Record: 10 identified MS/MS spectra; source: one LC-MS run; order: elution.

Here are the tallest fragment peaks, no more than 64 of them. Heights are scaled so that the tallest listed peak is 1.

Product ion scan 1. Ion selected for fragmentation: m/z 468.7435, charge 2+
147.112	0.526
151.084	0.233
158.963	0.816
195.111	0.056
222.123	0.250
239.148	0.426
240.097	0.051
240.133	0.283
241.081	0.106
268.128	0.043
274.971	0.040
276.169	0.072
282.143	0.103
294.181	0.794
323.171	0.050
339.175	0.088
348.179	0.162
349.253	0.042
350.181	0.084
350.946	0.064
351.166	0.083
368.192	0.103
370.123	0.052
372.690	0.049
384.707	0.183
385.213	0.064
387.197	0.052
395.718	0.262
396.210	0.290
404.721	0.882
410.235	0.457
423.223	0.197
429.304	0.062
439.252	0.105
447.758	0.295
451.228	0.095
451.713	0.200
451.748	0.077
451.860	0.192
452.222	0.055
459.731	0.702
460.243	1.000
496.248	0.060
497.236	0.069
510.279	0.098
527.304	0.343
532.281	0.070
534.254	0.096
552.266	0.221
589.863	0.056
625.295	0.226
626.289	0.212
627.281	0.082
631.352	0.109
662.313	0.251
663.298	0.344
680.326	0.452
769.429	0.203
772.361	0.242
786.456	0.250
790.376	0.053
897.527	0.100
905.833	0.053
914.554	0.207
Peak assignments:
m/z 147.112: y1 +K
m/z 294.181: y2 +F
m/z 423.223: y3 +E
m/z 552.266: y4 +E
m/z 680.326: y5 +Q
m/z 385.213: b3 +QKQ
m/z 790.376: b6 +EEF
m/z 276.169: y2-H2O
m/z 534.254: y4-H2O
m/z 268.128: y4-NH3²⁺
m/z 662.313: y5-H2O
m/z 663.298: y5-NH3
m/z 239.148: b2-H2O
m/z 240.133: b2-NH3
m/z 368.192: b3-NH3
m/z 496.248: b4-H2O
m/z 497.236: b4-NH3
m/z 625.295: b5-H2O
m/z 772.361: b6-H2O
m/z 459.731: precursor-H2O²⁺
Best match: QKQEEFK
Certainty: very high
Molecular formula: C41H65N11O14; Intensity explained: 39%; Order taken from the database: Q1-K2

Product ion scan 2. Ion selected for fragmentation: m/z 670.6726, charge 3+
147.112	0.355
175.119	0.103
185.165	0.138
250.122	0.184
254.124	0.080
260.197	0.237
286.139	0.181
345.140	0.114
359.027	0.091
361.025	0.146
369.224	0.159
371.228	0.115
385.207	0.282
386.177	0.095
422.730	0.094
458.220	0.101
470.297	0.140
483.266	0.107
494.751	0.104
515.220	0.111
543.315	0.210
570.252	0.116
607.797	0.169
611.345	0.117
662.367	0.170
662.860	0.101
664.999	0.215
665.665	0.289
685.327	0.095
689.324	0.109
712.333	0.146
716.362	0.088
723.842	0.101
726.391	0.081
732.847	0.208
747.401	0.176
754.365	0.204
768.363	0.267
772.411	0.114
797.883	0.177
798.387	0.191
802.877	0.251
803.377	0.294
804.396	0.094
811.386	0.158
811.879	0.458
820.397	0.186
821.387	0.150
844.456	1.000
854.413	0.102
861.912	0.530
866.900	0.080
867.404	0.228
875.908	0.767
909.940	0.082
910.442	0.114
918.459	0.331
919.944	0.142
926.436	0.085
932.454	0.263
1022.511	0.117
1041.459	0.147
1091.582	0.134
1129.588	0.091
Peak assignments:
m/z 147.112: y1 +K
m/z 260.197: y2 +L
m/z 1022.511: y9
m/z 386.177: b3 +NRD
m/z 515.220: b4 +E
m/z 685.327: b6 +LG
m/z 494.751: b8²⁺ +FR
m/z 607.797: b10²⁺ +PE
m/z 689.324: b11²⁺ +Y
m/z 732.847: b12²⁺ +S
m/z 768.363: b13²⁺ +A
m/z 811.879: b14²⁺ +S
m/z 875.908: b15²⁺ +Q
m/z 932.454: b16²⁺ +L
m/z 371.228: y3-NH3
m/z 861.912: y15-NH3²⁺
m/z 254.124: b2-NH3
m/z 723.842: b12-H2O²⁺
m/z 802.877: b14-H2O²⁺
m/z 866.900: b15-H2O²⁺
m/z 664.999: precursor-NH3³⁺
m/z 803.377: b14-H2O²⁺ 13C
Best match: NRDELGFRPEYSASQLK
Certainty: very high
Molecular formula: C87H136N26O29; Intensity explained: 42%; Protein's organism: Rattus norvegicus; Order taken from the database: N1-D3, L5-G6, F7-R8, P9-E10

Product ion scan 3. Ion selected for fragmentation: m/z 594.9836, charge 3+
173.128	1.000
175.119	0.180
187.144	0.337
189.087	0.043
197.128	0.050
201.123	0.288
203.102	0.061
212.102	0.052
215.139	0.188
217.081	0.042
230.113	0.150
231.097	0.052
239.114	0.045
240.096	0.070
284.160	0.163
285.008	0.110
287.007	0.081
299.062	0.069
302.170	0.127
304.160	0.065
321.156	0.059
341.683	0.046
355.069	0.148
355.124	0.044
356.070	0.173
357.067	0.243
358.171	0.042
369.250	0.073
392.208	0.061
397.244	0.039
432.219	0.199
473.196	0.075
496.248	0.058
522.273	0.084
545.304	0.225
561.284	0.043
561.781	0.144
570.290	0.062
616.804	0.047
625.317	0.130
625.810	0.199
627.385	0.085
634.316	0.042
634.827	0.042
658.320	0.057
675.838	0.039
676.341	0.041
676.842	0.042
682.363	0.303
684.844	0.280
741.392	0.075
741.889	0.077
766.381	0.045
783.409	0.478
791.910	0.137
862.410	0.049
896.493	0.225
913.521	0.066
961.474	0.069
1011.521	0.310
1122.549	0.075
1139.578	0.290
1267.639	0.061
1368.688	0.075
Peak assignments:
m/z 175.119: y1 +R
m/z 304.160: y2 +E
m/z 432.219: y3 +Q
m/z 545.304: y4 +L
m/z 682.363: y5 +H
m/z 341.683: y5²⁺
m/z 783.409: y6 +T
m/z 392.208: y6²⁺
m/z 896.493: y7 +I
m/z 1011.521: y8 +D
m/z 1139.578: y9 +Q
m/z 570.290: y9²⁺
m/z 1267.639: y10 +Q
m/z 634.316: y10²⁺
m/z 1368.688: y11 +T
m/z 684.844: y11²⁺
m/z 741.392: y12²⁺ +L
m/z 791.910: y13²⁺ +T
m/z 201.123: b2 +SL
m/z 302.170: b3 +T
m/z 766.381: y6-NH3
m/z 1122.549: y9-NH3
m/z 561.284: y9-H2O²⁺
m/z 561.781: y9-NH3²⁺
m/z 625.317: y10-H2O²⁺
m/z 625.810: y10-NH3²⁺
m/z 675.838: y11-H2O²⁺
m/z 284.160: b3-H2O
m/z 397.244: b4-H2O
m/z 173.128: a2
m/z 187.144: int LT-CO
m/z 197.128: int LT-H2O
m/z 212.102: int TQ-H2O
m/z 215.139: int LT
m/z 230.113: int TQ
m/z 239.114: int TH
m/z 358.171: int TQQ
m/z 473.196: int TQQD
m/z 676.341: y11-H2O²⁺ 13C
m/z 676.842: y11-H2O²⁺ 13C2
m/z 741.889: y12²⁺ 13C
Best match: SLTLTQQDITHLQER
Certainty: very high
Molecular formula: C75H127N23O27; Intensity explained: 78%; Protein's organism: Rattus norvegicus; Order taken from the database: S1-L2

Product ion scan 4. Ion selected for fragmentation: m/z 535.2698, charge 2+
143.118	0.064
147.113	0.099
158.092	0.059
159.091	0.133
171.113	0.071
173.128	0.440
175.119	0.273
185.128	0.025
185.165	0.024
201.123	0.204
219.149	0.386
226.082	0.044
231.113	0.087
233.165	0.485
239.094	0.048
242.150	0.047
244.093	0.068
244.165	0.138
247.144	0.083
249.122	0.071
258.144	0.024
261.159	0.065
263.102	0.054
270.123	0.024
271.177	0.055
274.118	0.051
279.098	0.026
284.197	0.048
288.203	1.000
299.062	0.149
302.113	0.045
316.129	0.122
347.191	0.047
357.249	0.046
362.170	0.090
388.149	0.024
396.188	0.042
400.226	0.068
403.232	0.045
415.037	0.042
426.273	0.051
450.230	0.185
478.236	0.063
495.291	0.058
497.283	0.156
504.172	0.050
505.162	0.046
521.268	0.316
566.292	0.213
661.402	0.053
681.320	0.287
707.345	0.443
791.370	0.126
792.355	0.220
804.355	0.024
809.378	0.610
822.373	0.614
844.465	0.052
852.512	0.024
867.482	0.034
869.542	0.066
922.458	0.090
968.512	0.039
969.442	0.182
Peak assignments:
m/z 175.119: y1 +R
m/z 288.203: y2 +I
m/z 403.232: y3 +D
m/z 566.292: y4 +Y
m/z 681.320: y5 +D
m/z 809.378: y6 +Q
m/z 922.458: y7 +L
m/z 261.159: b2 +FL
m/z 158.092: y1-NH3
m/z 271.177: y2-NH3
m/z 791.370: y6-H2O
m/z 792.355: y6-NH3
m/z 396.188: y6-H2O²⁺
m/z 233.165: a2
m/z 242.150: int LQ
m/z 244.093: int QD
m/z 279.098: int DY
Best match: FLQDYDIR
Certainty: very high
Molecular formula: C49H72N12O15; Intensity explained: 42%; Protein's organism: Rattus norvegicus; Order taken from the database: none

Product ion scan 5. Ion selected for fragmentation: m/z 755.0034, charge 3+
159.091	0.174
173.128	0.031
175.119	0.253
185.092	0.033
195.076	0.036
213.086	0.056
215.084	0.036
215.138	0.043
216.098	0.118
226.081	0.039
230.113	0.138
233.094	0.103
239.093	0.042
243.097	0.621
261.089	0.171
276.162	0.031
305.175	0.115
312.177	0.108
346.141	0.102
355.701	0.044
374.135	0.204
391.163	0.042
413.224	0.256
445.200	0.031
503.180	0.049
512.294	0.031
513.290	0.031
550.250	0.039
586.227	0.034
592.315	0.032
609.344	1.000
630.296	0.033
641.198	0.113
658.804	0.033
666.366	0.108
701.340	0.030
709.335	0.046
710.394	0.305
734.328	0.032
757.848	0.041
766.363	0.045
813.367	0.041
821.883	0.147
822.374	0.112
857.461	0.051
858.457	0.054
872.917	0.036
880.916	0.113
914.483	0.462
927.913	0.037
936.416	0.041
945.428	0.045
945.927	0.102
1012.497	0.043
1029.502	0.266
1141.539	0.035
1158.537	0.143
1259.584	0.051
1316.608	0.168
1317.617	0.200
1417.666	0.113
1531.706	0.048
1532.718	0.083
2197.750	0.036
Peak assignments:
m/z 175.119: y1 +R
m/z 312.177: y2 +H
m/z 413.224: y3 +T
m/z 512.294: y4 +V
m/z 609.344: y5 +P
m/z 305.175: y5²⁺
m/z 710.394: y6 +T
m/z 355.701: y6²⁺
m/z 857.461: y7 +F
m/z 914.483: y8 +G
m/z 1029.502: y9 +D
m/z 1158.537: y10 +E
m/z 1259.584: y11 +T
m/z 630.296: y11²⁺
m/z 1316.608: y12 +G
m/z 658.804: y12²⁺
m/z 1417.666: y13 +T
m/z 709.335: y13²⁺
m/z 1531.706: y14 +N
m/z 766.363: y14²⁺
m/z 880.916: y16²⁺ +TQ
m/z 945.428: y17²⁺ +E
m/z 243.097: b2 +[Acetyl]-AE
m/z 374.135: b3 +M
m/z 503.180: b4 +E
m/z 592.315: y5-NH3
m/z 1012.497: y9-NH3
m/z 1141.539: y10-NH3
m/z 757.848: y14-NH3²⁺
m/z 821.883: y15-NH3²⁺
m/z 936.416: y17-H2O²⁺
m/z 586.227: b5-H2O
m/z 346.141: a3
m/z 216.098: int NT
m/z 230.113: int TQ
m/z 233.094: int EM-CO
m/z 261.089: int EM
m/z 445.200: int TQNT
m/z 858.457: y7 13C
m/z 1317.617: y12 13C
m/z 1532.718: y14 13C
Best match: [Acetyl]-AEMETQNTGTEDGFTPVTHR
Certainty: very high
Molecular formula: C93H143N27O37S; Intensity explained: 82%; Order taken from the database: A1-E2, T5-Q6

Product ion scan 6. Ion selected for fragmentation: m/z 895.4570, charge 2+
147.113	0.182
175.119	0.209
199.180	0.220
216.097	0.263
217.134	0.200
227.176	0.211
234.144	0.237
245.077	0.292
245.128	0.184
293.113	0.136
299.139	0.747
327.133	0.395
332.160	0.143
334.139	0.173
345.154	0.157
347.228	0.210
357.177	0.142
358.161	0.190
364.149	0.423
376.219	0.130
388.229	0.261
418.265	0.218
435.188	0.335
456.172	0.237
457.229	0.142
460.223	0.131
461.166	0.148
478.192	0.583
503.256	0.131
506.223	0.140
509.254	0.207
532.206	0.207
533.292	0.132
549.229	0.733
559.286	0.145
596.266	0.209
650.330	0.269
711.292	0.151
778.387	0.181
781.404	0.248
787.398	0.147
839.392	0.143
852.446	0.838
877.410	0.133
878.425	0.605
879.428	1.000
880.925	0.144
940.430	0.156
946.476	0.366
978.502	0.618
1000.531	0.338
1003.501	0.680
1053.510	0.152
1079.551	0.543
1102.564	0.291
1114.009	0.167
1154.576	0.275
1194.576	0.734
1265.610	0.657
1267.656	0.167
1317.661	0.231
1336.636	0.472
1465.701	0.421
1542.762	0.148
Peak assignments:
m/z 147.113: y1 +K
m/z 376.219: y3 +TQ
m/z 946.476: y9
m/z 1003.501: y10 +G
m/z 1102.564: y11 +V
m/z 1317.661: y13 +SQ
m/z 781.404: y15²⁺ +PF
m/z 787.398: b7
m/z 650.330: y13-H2O²⁺
Best match: LDPFSQVGPGSETVTQK
Certainty: high
Molecular formula: C78H124N20O28; Intensity explained: 13%; Order taken from the database: L1-D2, P3-F4, S5-Q6, P9-V14, T15-Q16

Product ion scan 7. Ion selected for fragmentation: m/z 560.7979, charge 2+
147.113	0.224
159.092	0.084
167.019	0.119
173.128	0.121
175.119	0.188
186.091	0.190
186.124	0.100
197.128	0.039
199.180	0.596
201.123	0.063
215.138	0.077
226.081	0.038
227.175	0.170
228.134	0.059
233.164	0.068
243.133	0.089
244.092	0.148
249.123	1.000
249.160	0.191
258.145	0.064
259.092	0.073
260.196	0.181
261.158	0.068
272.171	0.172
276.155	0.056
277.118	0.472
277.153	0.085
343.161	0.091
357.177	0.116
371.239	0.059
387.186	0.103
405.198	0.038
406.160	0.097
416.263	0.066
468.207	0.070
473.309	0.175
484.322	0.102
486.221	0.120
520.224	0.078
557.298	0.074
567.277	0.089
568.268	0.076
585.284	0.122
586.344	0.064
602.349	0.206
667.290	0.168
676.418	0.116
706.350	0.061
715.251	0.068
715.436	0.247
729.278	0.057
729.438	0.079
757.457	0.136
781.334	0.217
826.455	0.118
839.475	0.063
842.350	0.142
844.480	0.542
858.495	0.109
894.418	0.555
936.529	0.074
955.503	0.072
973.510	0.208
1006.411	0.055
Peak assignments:
m/z 147.113: y1 +K
m/z 260.196: y2 +L
m/z 473.309: y4 +NV
m/z 602.349: y5 +E
m/z 715.436: y6 +L
m/z 844.480: y7 +E
m/z 973.510: y8 +E
m/z 277.118: b2 +FE
m/z 406.160: b3 +E
m/z 955.503: y8-H2O
m/z 249.123: a2
m/z 343.161: int ENV
m/z 357.177: int LEN
m/z 486.221: int ELEN
Best match: FEELENVLK
Certainty: very high
Molecular formula: C51H81N11O17; Intensity explained: 39%; Protein's organism: Rattus norvegicus; Order taken from the database: N6-V7

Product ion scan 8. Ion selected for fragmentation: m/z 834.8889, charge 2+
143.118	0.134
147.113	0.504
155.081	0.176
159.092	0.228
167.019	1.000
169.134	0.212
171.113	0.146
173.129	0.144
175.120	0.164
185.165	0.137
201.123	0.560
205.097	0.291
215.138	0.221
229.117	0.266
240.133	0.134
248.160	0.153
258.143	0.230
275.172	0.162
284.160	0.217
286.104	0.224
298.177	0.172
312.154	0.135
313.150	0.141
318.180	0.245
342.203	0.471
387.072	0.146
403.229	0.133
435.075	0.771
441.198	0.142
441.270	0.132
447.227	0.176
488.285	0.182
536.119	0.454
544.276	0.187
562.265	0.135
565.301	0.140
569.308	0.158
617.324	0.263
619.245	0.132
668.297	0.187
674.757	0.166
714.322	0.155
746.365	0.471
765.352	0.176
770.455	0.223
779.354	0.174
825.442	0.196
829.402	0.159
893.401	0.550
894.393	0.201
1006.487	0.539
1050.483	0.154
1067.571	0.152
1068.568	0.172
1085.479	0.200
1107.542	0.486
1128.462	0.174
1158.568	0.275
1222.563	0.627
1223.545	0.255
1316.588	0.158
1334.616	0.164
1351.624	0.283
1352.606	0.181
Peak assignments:
m/z 147.113: y1 +K
m/z 275.172: y2 +Q
m/z 488.285: y4 +NV
m/z 617.324: y5 +E
m/z 746.365: y6 +E
m/z 893.401: y7 +M[Oxidation]
m/z 1006.487: y8 +L
m/z 1107.542: y9 +T
m/z 1222.563: y10 +D
m/z 1351.624: y11 +E
m/z 205.097: b2 +FG
m/z 318.180: b3 +I
m/z 447.227: b4 +E
m/z 258.143: y2-NH3
m/z 829.402: y7-CH4SO
m/z 1158.568: y10-CH4SO
Best match: FGIEDTLM[Oxidation]EENVQK
Certainty: high
Molecular formula: C71H113N17O27S; Intensity explained: 34%; Protein's organism: Rattus norvegicus; Order taken from the database: F1-G2, N11-V12

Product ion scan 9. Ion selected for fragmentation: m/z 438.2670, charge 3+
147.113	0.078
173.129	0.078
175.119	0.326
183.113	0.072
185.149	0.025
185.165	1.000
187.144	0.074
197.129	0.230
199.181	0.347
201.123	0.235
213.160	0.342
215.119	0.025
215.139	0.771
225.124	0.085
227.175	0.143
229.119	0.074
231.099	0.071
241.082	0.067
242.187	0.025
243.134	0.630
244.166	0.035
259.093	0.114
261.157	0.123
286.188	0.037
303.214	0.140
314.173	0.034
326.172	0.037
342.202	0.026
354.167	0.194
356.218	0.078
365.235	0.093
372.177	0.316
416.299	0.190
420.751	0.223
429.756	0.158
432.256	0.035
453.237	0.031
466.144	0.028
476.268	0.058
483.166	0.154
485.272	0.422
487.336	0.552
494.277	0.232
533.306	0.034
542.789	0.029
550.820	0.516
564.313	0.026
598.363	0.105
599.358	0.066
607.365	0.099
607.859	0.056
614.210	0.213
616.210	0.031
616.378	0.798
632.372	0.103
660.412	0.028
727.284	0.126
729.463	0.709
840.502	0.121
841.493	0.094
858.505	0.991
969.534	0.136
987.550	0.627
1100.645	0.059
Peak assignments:
m/z 175.119: y1 +R
m/z 303.214: y2 +K
m/z 416.299: y3 +L
m/z 487.336: y4 +A
m/z 616.378: y5 +E
m/z 729.463: y6 +L
m/z 365.235: y6²⁺
m/z 858.505: y7 +E
m/z 429.756: y7²⁺
m/z 987.550: y8 +E
m/z 494.277: y8²⁺
m/z 550.820: y9²⁺ +L
m/z 607.365: y10²⁺ +L
m/z 213.160: b2 +VL
m/z 286.188: y2-NH3
m/z 598.363: y5-H2O
m/z 840.502: y7-H2O
m/z 420.751: y7-H2O²⁺
m/z 969.534: y8-H2O
m/z 485.272: y8-H2O²⁺
m/z 185.165: a2
m/z 199.181: int LL-CO
m/z 215.139: int LE-CO
m/z 225.124: int LE-H2O
m/z 227.175: int LL
m/z 231.099: int EE-CO
m/z 241.082: int EE-H2O
m/z 242.187: int LK
m/z 243.134: int LE
m/z 259.093: int EE
m/z 314.173: int LEA
m/z 354.167: int LEE-H2O
m/z 356.218: int LLE
m/z 372.177: int LEE
Best match: VLLEELEALKR
Certainty: very high
Molecular formula: C59H105N15O18; Intensity explained: 82%; Protein's organism: Rattus norvegicus; Order taken from the database: none

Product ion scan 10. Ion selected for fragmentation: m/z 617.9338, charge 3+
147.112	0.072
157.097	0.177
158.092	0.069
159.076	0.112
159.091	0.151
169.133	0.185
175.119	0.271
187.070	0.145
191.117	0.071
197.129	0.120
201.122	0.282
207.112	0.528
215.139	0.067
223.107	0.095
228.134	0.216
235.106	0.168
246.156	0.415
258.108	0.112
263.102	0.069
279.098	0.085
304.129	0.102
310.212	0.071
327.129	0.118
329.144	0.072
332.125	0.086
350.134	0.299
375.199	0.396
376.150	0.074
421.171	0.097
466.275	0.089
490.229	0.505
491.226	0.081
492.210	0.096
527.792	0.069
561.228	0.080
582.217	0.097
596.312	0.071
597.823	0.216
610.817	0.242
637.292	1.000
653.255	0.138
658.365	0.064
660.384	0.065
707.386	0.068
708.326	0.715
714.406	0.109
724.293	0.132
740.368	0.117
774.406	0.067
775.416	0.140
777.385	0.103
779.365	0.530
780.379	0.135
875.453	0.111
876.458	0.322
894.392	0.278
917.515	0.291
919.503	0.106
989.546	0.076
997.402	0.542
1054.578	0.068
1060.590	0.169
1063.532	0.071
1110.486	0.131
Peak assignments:
m/z 175.119: y1 +R
m/z 246.156: y2 +A
m/z 375.199: y3 +E
m/z 490.229: y4 +D
m/z 637.292: y5 +F
m/z 708.326: y6 +A
m/z 779.365: y7 +A
m/z 894.392: y8 +D
m/z 997.402: y9 +C
m/z 1110.486: y10 +L
m/z 235.106: b2 +AY
m/z 350.134: b3 +D
m/z 421.171: b4 +A
m/z 492.210: b5 +A
m/z 158.092: y1-NH3
m/z 332.125: b3-H2O
m/z 561.228: b6-H2O
m/z 724.293: b7-H2O
m/z 207.112: a2
m/z 159.076: int AS
m/z 187.070: int DA
m/z 258.108: int DAA
m/z 263.102: int FD
m/z 279.098: int YD
Best match: AYDAASYLCDAAFDEAR
Certainty: very high
Molecular formula: C80H114N20O29S; Intensity explained: 58%; Protein's organism: Rattus norvegicus; Order taken from the database: A1-Y2, S6-Y7

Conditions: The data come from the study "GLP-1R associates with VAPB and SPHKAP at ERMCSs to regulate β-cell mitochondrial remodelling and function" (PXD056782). The sample was obtained from Rattus norvegicus. The study asks how the activated GLP-1 receptor in pancreatic beta cells links to mitochondrial remodelling. Anti-FLAG co-immunoprecipitates from rat INS-1 832/3 cells stably expressing SNAP/FLAG-tagged human GLP-1R were analysed by label-free LC-MS/MS to define receptor interactors under vehicle versus brief agonist stimulation. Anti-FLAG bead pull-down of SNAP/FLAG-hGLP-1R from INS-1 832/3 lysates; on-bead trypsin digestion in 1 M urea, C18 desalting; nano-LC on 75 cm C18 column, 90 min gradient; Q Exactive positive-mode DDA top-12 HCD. Cleaved with trypsin. Run on Q Exactive, fragmented with HCD.